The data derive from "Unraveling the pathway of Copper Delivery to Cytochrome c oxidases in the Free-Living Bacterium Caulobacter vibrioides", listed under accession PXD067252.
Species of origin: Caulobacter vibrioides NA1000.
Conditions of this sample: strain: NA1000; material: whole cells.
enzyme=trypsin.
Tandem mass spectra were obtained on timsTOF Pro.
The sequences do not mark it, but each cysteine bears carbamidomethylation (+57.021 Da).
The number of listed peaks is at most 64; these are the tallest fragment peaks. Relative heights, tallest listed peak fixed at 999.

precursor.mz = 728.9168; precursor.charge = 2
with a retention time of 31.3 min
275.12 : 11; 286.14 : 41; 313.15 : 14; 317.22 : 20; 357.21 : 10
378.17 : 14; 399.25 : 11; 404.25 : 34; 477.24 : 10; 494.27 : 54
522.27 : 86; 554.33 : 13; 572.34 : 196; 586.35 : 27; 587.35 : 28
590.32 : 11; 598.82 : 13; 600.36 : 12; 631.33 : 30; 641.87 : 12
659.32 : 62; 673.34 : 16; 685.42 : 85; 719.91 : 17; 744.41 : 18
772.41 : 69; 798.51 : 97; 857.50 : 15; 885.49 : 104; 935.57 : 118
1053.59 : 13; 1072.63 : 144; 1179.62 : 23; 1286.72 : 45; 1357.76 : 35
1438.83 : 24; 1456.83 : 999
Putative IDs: {"VADVHHLLPASGLK": 0.99}
Chemical formula: C66H109N19O18
Error: -0.5 ppm
Cleavages seen: 10 of 13
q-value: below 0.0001
Observed mass: 1455.819 Da
Fragment assignments: 275.12 [internal HH]; 286.14 [b3]; 313.15 [internal PASG]; 317.22 [y3]; 404.25 [y4]; 494.27 [a5]; 522.27 [b5]; 554.33 [y6-18]; 572.34 [y6]; 586.35 [y11(2+)]; 590.32 [b12-18(2+)]; 631.33 [a6]; 659.32 [b6]; 685.42 [y7]; 719.91 [p-18(2+)]; 772.41 [b7]; 798.51 [y8]; 857.50 [a8]; 885.49 [b8]; 935.57 [y9]; 1053.59 [b10]; 1072.63 [y10]; 1179.62 [b12-18]; 1286.72 [y12]; 1357.76 [y13]; 1456.83 [p]